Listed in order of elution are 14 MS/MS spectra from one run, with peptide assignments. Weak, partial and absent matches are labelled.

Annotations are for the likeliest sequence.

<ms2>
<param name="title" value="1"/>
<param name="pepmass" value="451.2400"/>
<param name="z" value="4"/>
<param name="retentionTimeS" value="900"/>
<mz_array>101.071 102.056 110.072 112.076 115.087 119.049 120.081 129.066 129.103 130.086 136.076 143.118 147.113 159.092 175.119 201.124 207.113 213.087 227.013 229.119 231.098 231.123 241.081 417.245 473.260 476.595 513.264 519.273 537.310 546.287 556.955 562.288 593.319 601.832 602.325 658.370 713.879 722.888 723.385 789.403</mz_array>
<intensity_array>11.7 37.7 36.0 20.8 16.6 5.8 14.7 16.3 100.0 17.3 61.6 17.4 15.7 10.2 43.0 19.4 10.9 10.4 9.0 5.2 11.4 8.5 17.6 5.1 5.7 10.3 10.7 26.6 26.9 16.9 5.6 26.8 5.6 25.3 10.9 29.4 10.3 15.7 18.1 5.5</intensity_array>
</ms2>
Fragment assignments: 175.119 = y1+; 417.245 = y3+; 546.287 = y4+; 789.403 = y6+; 473.260 = y7++; 537.310 = y8++; 601.832 = y9++; 658.370 = y10++; 722.888 = y11++; 229.119 = b2+; 593.319 = y9-NH3++; 713.879 = y11-H2O++; 201.124 = a2+; 102.056 = immonium E; 723.385 = y11++ isotope
Ranking: {"VEEELEKRKDEIER": "99%"}
Matched intensity: 35%; Cleavages seen: 10 of 13; Protein: Arginine and glutamate-rich protein 1 (ARGLU1, Q9NWB6); Location: 142-155; Order not shown by the fragments: V1-E2, K9-D10, I12-E13

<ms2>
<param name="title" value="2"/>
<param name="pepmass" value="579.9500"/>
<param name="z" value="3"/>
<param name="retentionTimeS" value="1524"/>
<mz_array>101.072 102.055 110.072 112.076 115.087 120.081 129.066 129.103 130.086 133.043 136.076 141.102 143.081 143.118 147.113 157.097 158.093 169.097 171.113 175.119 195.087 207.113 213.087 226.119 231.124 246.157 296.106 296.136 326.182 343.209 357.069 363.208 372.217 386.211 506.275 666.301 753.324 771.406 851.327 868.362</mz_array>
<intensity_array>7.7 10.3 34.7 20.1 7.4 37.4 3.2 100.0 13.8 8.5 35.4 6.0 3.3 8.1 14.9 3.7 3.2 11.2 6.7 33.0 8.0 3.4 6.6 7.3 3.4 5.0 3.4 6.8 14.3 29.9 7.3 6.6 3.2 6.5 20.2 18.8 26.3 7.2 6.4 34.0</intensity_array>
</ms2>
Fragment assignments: 175.119 = y1+; 246.157 = y2+; 343.209 = y3+; 506.275 = y4+; 666.301 = y5+; 753.324 = y6+; 868.362 = y7+; 771.406 = b7+; 386.211 = b7++; 158.093 = y1-NH3+; 326.182 = y3-NH3+; 851.327 = y7-NH3+; 141.102 = b3-H2O++; 169.097 = int PA; 195.087 = int GH; 296.136 = int GHT; 110.072 = immonium H; 120.081 = immonium F; 133.043 = immonium C(cam); 136.076 = immonium Y
Ranking: {"LKGHTSFVN(+0.98)SC(+57.02)YPAR": "98%"}
Matched intensity: 59%; Cleavages seen: 8 of 14; Protein: U5 small nuclear ribonucleoprotein 40 kDa protein (SNRNP40, Q96DI7); Location: 147-161; Order not shown by the fragments: L1-F7

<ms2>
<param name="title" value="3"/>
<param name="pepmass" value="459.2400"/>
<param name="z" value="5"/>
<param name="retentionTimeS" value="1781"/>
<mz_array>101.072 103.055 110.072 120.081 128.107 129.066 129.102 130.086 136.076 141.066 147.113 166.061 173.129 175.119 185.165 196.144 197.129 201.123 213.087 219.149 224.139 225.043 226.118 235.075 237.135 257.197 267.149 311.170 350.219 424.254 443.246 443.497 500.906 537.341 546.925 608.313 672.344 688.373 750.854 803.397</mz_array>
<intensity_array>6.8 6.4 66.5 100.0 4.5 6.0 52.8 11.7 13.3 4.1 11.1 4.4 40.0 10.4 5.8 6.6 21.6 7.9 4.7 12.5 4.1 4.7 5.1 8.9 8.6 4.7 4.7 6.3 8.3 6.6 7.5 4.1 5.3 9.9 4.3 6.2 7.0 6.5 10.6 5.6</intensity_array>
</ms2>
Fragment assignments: 147.113 = y1+; 688.373 = y6+; 803.397 = y7+; 750.854 = y13++; 500.906 = y13+++; 129.102 = y1-H2O+; 130.086 = y1-NH3+; 224.139 = b2-H2O+; 311.170 = b3-H2O+; 424.254 = b4-H2O+; 537.341 = b5-H2O+; 101.072 = a1+; 350.219 = int LVH; 110.072 = immonium H
Ranking: {"QLSILVHPDKNQDDADRAQK picked at isotope +1": "60%", "something unlisted": "40%"}

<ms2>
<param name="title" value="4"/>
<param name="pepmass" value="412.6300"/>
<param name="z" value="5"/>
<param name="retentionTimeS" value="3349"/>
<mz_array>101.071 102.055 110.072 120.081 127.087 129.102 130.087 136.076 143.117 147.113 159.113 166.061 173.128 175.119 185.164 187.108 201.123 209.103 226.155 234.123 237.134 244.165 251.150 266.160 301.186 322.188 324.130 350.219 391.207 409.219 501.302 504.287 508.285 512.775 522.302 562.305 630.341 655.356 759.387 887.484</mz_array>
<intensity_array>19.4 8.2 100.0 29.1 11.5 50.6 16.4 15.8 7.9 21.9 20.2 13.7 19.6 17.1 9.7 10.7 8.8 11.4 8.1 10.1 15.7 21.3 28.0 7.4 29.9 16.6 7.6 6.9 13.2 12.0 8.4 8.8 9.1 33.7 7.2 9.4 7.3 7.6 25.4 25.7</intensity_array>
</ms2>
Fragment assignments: 147.113 = y1+; 244.165 = y2+; 301.186 = y3+; 501.302 = y5+; 251.150 = y5++; 630.341 = y6+; 759.387 = y7+; 887.484 = y8+; 512.775 = y9++; 562.305 = y10++; 655.356 = y12++; 350.219 = b3+; 508.285 = b5+; 129.102 = y1-H2O+; 130.087 = y1-NH3+; 226.155 = y2-H2O+; 185.164 = a2+; 409.219 = prec-NH3^5; 159.113 = int SV-CO; 173.128 = int SL-CO; 187.108 = int SV; 201.123 = int SL; 209.103 = int HA; 237.134 = int VH; 266.160 = int HK; 322.188 = int LHA; 102.055 = immonium E; 110.072 = immonium H
Ranking: {"VLHASLQ(+0.98)SVVHKEESLGPK": "70%", "VLHASLQSVVHKEESLGPK picked at isotope +1": "25%"}
The 1 Da shift has two readings: isotope or deamidation.
Protein: Exosome complex component RRP42 (EXOSC7, Q15024); Location: 265-283

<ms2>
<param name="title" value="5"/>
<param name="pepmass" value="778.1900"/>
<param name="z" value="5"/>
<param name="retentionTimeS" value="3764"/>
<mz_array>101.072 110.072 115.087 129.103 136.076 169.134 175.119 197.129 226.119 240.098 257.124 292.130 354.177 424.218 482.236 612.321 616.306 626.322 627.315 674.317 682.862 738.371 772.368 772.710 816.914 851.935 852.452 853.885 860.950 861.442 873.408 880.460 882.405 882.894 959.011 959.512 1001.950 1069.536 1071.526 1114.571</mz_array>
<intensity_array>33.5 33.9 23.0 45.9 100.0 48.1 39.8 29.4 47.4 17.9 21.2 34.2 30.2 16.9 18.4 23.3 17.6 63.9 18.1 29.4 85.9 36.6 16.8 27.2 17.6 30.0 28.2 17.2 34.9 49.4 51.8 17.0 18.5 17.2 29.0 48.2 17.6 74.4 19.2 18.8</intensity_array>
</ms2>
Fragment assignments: 424.218 = y4+; 674.317 = y6+; 873.408 = y8+; 1069.536 = y10+; 880.460 = b7+; 1114.571 = b9+; 626.322 = b10++; 682.862 = b11++; 860.950 = b15++; 959.011 = b17++; 129.103 = y1-H2O+; 175.119 = b3-H2O++; 959.512 = b8-H2O+; 816.914 = b14-NH3++; 851.935 = b15-H2O++; 169.134 = int PV-CO; 197.129 = int PV; 226.119 = int QP; 257.124 = int QQ; 354.177 = int QQP; 482.236 = int QQQP; 101.072 = immonium Q; 110.072 = immonium H; 136.076 = immonium Y
Ranking: {"RPLEQQQPHHIPTSAPVYQ(+0.98)QPQQQPVAQSYGGYK": "15%", "RPLEQQQPHHIPTSAPVYQQ(+0.98)PQQQPVAQSYGGYK": "15%", "RPLEQQQPHHIPTSAPVYQQPQQ(+0.98)QPVAQSYGGYK": "15%", "RPLEQQQPHHIPTSAPVYQQPQ(+0.98)QQPVAQSYGGYK": "15%", "something unlisted": "40%"}
The fragments leave the site open.

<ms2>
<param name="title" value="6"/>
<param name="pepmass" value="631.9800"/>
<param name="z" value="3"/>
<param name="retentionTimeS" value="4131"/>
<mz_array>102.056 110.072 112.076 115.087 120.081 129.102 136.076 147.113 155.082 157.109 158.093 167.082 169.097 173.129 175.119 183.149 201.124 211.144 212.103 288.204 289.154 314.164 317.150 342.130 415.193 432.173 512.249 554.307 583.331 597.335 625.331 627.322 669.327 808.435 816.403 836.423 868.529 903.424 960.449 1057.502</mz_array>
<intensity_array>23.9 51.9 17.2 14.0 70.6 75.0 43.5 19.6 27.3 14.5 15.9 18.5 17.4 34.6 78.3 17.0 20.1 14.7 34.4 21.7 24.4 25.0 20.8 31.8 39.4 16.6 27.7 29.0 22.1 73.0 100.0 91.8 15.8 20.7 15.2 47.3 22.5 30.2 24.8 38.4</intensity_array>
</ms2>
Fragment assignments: 175.119 = y1+; 554.307 = y4+; 669.327 = y5+; 816.403 = y6+; 903.424 = y7+; 960.449 = y8+; 1057.502 = y9+; 415.193 = b3+; 512.249 = b4+; 625.331 = b5+; 836.423 = b7+; 157.109 = y1-H2O+; 158.093 = y1-NH3+; 597.335 = a5+; 808.435 = a7+; 155.082 = int PG; 183.149 = int PL-CO; 211.144 = int PL; 212.103 = int PN; 102.056 = immonium E; 110.072 = immonium H; 120.081 = immonium F
Ranking: {"REEPLPNPGSFDELHR picked at isotope +1": "90%"}
Matched intensity: 60%; Cleavages seen: 10 of 15; Protein: Mitochondrial import receptor subunit TOM40B (TOMM40L, Q969M1); Location: 20-35; Order not shown by the fragments: R1-E3, P6-N7, E13-H15

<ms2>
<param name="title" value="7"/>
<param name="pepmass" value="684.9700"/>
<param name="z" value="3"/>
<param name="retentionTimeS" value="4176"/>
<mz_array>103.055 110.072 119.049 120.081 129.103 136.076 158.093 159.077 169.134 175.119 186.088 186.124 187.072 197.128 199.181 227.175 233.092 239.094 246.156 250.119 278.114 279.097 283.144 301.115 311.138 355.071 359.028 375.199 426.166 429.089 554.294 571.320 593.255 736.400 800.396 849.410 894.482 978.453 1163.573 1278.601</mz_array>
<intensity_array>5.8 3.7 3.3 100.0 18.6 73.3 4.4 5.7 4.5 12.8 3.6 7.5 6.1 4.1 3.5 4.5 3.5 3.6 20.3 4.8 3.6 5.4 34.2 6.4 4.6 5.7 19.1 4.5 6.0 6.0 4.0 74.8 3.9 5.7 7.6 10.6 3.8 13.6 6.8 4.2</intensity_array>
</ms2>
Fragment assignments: 175.119 = y1+; 246.156 = y2+; 375.199 = y3+; 571.320 = y5+; 849.410 = y7+; 978.453 = y8+; 1163.573 = y10+; 1278.601 = y11+; 311.138 = b2+; 426.166 = b3+; 158.093 = y1-NH3+; 554.294 = y5-NH3+; 283.144 = a2+; 159.077 = int DA-CO; 169.134 = int PV-CO; 186.088 = int AN; 186.124 = int GK; 187.072 = int DA; 197.128 = int PV; 250.119 = int NY-CO; 278.114 = int NY; 279.097 = int YD; 301.115 = int DAN; 120.081 = immonium F; 136.076 = immonium Y
Ranking: {"FYDANYDGKEYDPVEAR picked at isotope +1": "85%", "FYDAN(+0.98)YDGKEYDPVEAR": "5%"}
The 1 Da shift has two readings: isotope or deamidation.
Matched intensity: 81%; Cleavages seen: 10 of 16; Protein: Microtubule-associated protein RP/EB family member 2 (MAPRE2, Q15555); Location: 157-173; Order not shown by the fragments: F1-Y2, A4-Y6, G8-K9, Y11-D12, P13-V14

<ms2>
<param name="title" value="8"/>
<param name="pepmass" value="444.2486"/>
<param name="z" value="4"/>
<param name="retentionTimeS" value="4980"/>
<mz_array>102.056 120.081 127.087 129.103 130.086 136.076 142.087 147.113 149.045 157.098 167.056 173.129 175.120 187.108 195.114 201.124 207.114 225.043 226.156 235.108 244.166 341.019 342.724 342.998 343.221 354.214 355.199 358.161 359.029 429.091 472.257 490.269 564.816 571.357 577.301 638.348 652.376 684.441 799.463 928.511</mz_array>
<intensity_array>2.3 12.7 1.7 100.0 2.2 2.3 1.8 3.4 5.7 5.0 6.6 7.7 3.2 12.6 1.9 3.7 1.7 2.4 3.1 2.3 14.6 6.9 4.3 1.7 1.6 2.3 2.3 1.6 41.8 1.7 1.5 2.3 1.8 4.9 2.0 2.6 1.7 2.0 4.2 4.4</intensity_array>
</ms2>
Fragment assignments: 147.113 = y1+; 244.166 = y2+; 571.357 = y5+; 684.441 = y6+; 342.724 = y6++; 799.463 = y7+; 928.511 = y8+; 564.816 = y10++; 638.348 = y11++; 157.098 = b2+; 130.086 = y1-NH3+; 226.156 = y2-H2O+; 354.214 = y3-H2O+; 355.199 = y3-NH3+; 129.103 = a2+; 173.129 = int SI-CO; 201.124 = int SI; 207.114 = int FS-CO; 235.108 = int FS; 358.161 = int IED; 490.269 = int DVKF; 102.056 = immonium E; 120.081 = immonium F
Ranking: {"GVDVKFSIEDLKAQPK": "99%"}
Matched intensity: 66%; Cleavages seen: 9 of 15; Protein: Thymocyte nuclear protein 1 (THYN1, Q9P016); Location: 70-85; Order not shown by the fragments: G1-V2, D3-K5, S7-I8, K12-Q14

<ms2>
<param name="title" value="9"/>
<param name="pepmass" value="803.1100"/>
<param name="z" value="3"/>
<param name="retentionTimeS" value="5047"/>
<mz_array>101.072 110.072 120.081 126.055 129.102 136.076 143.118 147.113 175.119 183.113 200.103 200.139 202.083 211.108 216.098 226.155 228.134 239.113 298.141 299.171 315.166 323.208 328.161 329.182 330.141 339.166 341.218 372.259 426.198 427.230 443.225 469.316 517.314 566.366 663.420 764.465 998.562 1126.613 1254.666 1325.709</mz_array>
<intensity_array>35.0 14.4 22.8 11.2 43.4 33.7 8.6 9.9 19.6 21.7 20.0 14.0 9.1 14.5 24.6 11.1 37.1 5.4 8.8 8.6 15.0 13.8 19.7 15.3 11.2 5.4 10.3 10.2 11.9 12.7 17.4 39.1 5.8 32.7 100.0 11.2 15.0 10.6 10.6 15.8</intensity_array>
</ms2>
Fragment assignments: 147.113 = y1+; 372.259 = y3+; 469.316 = y4+; 566.366 = y5+; 663.420 = y6+; 764.465 = y7+; 998.562 = y9+; 1126.613 = y10+; 1254.666 = y11+; 1325.709 = y12+; 228.134 = b2+; 315.166 = b3+; 443.225 = b4+; 129.102 = y1-H2O+; 211.108 = b2-NH3+; 298.141 = b3-NH3+; 426.198 = b4-NH3+; 200.139 = a2+; 200.103 = int AQ; 202.083 = int NS; 216.098 = int SQ; 226.155 = int PK; 299.171 = int VAQ; 323.208 = int PPK; 328.161 = int AQQ; 329.182 = int SQL; 330.141 = int NSQ; 341.218 = int QLV; 427.230 = int VAQQ; 517.314 = int PPPPK; 101.072 = immonium Q; 136.076 = immonium Y
Ranking: {"INSQLVAQQVAQQYATPPPPKK picked at isotope +1": "90%"}
Matched intensity: 86%; Cleavages seen: 13 of 21; Protein: RING1 and YY1-binding protein (RYBP, Q8N488); Location: 57-78; Order not shown by the fragments: I1-N2, L5-V10, Y14-A15, P20-K21

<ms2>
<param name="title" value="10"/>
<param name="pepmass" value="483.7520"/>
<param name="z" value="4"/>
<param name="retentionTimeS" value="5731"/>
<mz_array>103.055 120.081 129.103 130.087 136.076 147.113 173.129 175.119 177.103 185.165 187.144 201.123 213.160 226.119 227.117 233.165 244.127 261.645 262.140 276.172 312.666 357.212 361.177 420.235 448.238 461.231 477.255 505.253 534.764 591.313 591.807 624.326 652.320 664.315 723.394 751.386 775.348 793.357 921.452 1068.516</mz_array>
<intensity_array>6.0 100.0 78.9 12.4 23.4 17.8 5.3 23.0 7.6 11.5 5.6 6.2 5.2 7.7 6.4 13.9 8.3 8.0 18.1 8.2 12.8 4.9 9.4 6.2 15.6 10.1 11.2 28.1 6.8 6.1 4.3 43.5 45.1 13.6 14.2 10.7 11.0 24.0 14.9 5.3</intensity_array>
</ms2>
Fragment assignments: 147.113 = y1+; 262.140 = y2+; 664.315 = y6+; 793.357 = y7+; 921.452 = y8+; 461.231 = y8++; 1068.516 = y9+; 534.764 = y9++; 505.253 = b5+; 652.320 = b6+; 751.386 = b7+; 129.103 = y1-H2O+; 130.087 = y1-NH3+; 244.127 = y2-H2O+; 775.348 = y7-H2O+; 227.117 = b2-NH3+; 477.255 = a5+; 624.326 = a6+; 723.394 = a7+; 185.165 = int VL-CO; 213.160 = int VL; 276.172 = int FK; 120.081 = immonium F
Ranking: {"SRGFGFVLFKESESVDK": "99%"}
Matched intensity: 75%; Cleavages seen: 9 of 16; Protein: Heterogeneous nuclear ribonucleoprotein D0 (HNRNPD, Q14103); Location: 137-153; Order not shown by the fragments: S1-G5, S12-V15

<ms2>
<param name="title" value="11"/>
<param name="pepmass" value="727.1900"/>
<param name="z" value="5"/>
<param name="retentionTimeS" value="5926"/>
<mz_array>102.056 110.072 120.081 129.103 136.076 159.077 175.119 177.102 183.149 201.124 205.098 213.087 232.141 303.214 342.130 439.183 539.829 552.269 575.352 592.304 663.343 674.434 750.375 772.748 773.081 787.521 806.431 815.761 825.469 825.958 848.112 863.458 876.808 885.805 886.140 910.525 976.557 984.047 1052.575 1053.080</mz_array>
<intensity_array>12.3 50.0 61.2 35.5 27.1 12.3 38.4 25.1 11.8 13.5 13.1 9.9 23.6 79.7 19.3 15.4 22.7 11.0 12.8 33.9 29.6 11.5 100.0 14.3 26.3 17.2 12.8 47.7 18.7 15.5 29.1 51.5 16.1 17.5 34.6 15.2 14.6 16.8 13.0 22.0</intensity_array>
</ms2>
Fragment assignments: 175.119 = y1+; 303.214 = y2+; 592.304 = y5+; 663.343 = y6+; 750.375 = y7+; 863.458 = y8+; 674.434 = b5+; 787.521 = b6+; 539.829 = b9++; 575.352 = b10++; 825.469 = b15++; 984.047 = b18++; 1052.575 = b19++; 772.748 = b21+++; 815.761 = b22+++; 848.112 = b23+++; 885.805 = b24+++; 159.077 = int SA; 201.124 = int SI; 213.087 = int PD; 342.130 = int PDE; 439.183 = int PDEP; 552.269 = int PDEPI; 102.056 = immonium E; 110.072 = immonium H; 120.081 = immonium F; 136.076 = immonium Y; 773.081 = b21+++ isotope; 886.140 = b24+++ isotope; 1053.080 = b19++ isotope
Ranking: {"RILYKLPGHAGSINEVAFHPDEPIIISASSDKR picked at isotope +1": "75%", "RILYKLPGHAGSIN(+0.98)EVAFHPDEPIIISASSDKR": "15%"}
The 1 Da shift has two readings: isotope or deamidation.
Protein: U5 small nuclear ribonucleoprotein 40 kDa protein (SNRNP40, Q96DI7); Location: 318-350

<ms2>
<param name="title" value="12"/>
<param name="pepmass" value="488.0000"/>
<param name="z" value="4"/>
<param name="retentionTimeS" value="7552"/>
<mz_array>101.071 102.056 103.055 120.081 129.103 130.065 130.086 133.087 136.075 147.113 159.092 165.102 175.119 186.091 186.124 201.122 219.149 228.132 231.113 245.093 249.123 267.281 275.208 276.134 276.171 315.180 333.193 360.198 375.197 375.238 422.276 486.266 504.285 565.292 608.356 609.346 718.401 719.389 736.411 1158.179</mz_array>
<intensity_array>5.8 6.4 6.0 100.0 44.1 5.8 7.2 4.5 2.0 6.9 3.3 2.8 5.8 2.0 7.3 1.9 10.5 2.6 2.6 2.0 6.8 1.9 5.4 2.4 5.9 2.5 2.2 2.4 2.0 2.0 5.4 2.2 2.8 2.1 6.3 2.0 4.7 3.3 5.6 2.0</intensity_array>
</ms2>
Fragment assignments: 147.113 = y1+; 275.208 = y2+; 422.276 = y3+; 608.356 = y4+; 736.411 = y5+; 186.124 = b2+; 333.193 = b3+; 129.103 = y1-H2O+; 130.086 = y1-NH3+; 719.389 = y5-NH3+; 360.198 = y5-NH3++; 315.180 = b3-H2O+; 228.132 = int VQ; 276.134 = int FQ; 276.171 = int KF; 101.071 = immonium Q; 102.056 = immonium E; 120.081 = immonium F; 159.092 = immonium W
Ranking: {"GKFQDNFEFVQWFKK picked at isotope +1": "90%"}
Matched intensity: 75%; Cleavages seen: 7 of 14; Protein: Microtubule-associated protein RP/EB family member 1 (MAPRE1, Q15691); Location: 99-113; Order not shown by the fragments: G1-K2, Q4-V10

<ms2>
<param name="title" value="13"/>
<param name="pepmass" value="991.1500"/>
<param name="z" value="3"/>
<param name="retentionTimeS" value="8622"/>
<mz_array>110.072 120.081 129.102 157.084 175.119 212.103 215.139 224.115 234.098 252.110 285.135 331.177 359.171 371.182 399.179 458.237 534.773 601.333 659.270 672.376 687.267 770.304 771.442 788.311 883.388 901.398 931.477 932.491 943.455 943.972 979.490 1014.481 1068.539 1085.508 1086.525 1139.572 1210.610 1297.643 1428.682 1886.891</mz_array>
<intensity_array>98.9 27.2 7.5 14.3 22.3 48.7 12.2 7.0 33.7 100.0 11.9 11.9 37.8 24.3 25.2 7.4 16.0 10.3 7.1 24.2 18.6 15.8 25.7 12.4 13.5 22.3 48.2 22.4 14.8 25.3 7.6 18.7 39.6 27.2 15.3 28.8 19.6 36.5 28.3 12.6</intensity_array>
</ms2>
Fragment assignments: 175.119 = y1+; 601.333 = y5+; 672.376 = y6+; 771.442 = y7+; 931.477 = y8+; 1068.539 = y9+; 534.773 = y9++; 1139.572 = y10+; 1210.610 = y11+; 1297.643 = y12+; 1428.682 = y13+; 943.455 = y17++; 252.110 = b3+; 399.179 = b4+; 687.267 = b7+; 788.311 = b8+; 901.398 = b9+; 1014.481 = b10+; 1085.508 = b11+; 234.098 = b3-H2O+; 770.304 = b8-H2O+; 883.388 = b9-H2O+; 224.115 = a3+; 371.182 = a4+; 659.270 = a7+; 212.103 = int PN; 215.139 = int TL; 285.135 = int HF; 359.171 = int PNF; 458.237 = int PNFV; 110.072 = immonium H; 120.081 = immonium F
Ranking: {"GGHFC(+57.02)GATLIAPNFVMSAAHC(+57.02)VANVNVR picked at isotope +1": "90%"}
Matched intensity: 88%; Cleavages seen: 17 of 27; Protein: Neutrophil elastase (ELANE, P08246); Location: 51-78; Order not shown by the fragments: G1-H3, C5-A7, P12-V15, N24-V27

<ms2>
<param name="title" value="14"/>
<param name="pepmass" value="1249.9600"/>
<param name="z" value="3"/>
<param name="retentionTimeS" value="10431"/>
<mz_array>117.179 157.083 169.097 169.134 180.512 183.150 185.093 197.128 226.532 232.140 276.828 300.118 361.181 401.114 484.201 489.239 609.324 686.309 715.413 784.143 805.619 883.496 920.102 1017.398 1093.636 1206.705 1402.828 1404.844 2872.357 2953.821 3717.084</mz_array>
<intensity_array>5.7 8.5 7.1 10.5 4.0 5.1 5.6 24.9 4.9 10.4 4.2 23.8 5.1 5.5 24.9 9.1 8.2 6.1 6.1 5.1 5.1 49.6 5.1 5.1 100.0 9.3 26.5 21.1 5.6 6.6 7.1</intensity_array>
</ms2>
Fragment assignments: 232.140 = y2+; 361.181 = y3+; 489.239 = y4+; 715.413 = y6+; 883.496 = y8+; 1093.636 = y10+; 1206.705 = y11+; 1402.828 = y13+; 169.097 = b2-H2O+; 169.134 = int PV-CO; 185.093 = int SP; 197.128 = int PV; 300.118 = int PSD; 484.201 = int PSPSD; 609.324 = int PSDPVL
Ranking: {"VSEPGTSSQQSDEILSESPSPSDPVLPLPALIQEGR picked at isotope +1": "60%", "something unlisted": "40%"}

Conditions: Sampled organism(s): Homo sapiens. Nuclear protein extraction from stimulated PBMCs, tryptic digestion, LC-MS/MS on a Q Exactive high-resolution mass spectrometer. Cleavage enzyme: trypsin. The peptide ions were fragmented by HCD.